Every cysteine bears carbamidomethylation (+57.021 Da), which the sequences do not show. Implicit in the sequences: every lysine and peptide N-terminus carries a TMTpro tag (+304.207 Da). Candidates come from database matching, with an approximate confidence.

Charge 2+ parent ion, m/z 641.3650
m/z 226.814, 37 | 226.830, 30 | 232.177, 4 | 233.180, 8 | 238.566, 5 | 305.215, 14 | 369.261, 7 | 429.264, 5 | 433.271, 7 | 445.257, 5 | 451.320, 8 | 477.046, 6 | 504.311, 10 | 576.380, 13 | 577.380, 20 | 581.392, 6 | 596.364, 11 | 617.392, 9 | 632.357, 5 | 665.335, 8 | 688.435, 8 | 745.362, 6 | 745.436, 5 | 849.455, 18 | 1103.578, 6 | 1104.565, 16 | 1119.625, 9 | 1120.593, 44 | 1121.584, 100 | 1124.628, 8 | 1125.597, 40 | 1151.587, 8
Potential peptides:
* QAIANSFAR (prob. 0.90)
Modifications: only the fixed ones; Error: -0.6 ppm; Bonds covered: 4 of 8; Measured neutral mass: 1280.715 Da; Order not shown by the fragments: N5-R9
Fragment annotation: y6+ at 665.335; y8+ at 849.455; b1+ at 433.271; b2+ at 504.311; b3+ at 617.392; b4+ at 688.435; p-H2O++ at 632.357; tag ion at 305.215

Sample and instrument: Protein cleavage by trypsin. Run on Orbitrap Fusion Lumos.